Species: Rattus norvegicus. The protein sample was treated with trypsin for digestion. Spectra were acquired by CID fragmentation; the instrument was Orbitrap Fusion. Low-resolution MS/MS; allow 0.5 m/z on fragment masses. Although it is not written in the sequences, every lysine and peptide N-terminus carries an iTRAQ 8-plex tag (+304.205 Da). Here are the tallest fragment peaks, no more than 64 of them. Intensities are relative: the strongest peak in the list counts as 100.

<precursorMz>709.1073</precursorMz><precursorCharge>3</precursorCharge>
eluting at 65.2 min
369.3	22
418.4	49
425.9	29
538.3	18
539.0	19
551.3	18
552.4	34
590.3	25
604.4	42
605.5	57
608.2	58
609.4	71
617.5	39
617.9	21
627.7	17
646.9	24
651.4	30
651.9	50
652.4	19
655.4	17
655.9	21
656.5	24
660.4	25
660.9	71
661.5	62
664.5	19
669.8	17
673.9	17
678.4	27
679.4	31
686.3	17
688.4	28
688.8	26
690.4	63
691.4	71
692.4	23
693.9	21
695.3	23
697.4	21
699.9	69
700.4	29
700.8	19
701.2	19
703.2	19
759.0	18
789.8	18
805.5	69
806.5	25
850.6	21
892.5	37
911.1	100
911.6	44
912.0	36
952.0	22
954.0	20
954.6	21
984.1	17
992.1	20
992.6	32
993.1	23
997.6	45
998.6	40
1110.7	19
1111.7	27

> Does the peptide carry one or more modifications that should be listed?
The answer is no.

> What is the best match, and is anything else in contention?
- KLPQSASPVSAK: 98%

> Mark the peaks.
y3 609.4; y5 805.5; y6 892.5; y9(2+) 590.3; y11(2+) 695.3; b1(2+) 369.3; b2 850.6; b2(2+) 425.9; b4(2+) 538.3; b6(2+) 617.5; b7(2+) 660.9; b9(2+) 759.0; precursor-H2O(3+) 703.2; y5+i 806.5